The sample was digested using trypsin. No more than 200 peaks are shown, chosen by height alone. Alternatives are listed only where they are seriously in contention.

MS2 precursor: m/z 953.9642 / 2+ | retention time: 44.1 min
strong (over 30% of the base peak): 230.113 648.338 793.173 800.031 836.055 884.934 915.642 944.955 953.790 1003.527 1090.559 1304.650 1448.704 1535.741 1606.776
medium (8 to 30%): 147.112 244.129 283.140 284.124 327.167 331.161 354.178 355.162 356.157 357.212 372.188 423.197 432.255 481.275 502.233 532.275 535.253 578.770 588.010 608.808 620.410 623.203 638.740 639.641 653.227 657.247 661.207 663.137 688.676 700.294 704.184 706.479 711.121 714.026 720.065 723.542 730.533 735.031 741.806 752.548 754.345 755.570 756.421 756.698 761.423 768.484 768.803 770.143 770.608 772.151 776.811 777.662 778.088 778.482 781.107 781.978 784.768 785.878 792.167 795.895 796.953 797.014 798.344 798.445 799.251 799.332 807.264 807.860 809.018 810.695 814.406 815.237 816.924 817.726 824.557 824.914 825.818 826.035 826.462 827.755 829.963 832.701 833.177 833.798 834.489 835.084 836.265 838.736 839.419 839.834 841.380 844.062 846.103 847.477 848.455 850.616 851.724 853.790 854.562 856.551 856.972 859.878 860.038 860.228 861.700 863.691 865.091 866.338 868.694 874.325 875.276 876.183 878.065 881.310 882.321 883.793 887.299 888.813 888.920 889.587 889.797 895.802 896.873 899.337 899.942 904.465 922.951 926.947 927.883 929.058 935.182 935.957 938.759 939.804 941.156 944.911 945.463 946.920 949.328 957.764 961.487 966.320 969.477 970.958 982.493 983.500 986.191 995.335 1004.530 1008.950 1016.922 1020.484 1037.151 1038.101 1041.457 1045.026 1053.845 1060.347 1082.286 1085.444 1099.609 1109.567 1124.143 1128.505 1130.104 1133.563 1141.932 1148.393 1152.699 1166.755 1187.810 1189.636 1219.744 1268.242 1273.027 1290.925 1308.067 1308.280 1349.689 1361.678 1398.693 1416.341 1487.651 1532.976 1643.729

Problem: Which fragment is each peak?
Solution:
- y_1 +K, 147.112
- y_4 +C[+57.0215]EV, 535.253
- y_5 +L, 648.338
- y_6 +I, 761.423
- y_9 +GNA, 1003.527
- y_10 +S, 1090.559
- y_11 +V, 1189.636
- y_12 +D, 1304.650
- y_13 +G, 1361.678
- y_14 +S, 1448.704
- y_15 +S, 1535.741
- y_16 +A, 1606.776
- y_17++ +A, 839.419
- b_2 +QT, 230.113
- b_4 +AA, 372.188
- y_3-H2O, 357.212
- b_3-H2O, 283.140
- b_3-NH3, 284.124
- b_4-H2O, 354.178
- b_4-NH3, 355.162
- b_8-H2O, 700.294
- b_13-H2O, 1128.505
- b_17-H2O, 1643.729
- precursor-H2O++, 944.955
- TAA internal, 244.129
- TAAS internal, 331.161
- LC[+57.0215]EV internal, 502.233
- precursor-H2O++ 13C, 945.463
- y_9 13C, 1004.530

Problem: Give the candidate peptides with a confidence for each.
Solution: QTAASSGDVSGNAILC[+57.0215]EVK
P(correct): 99%

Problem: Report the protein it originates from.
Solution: Vesicle-fusing ATPase (TGME49_318510, A0A125YPA6), residues 33 to 51.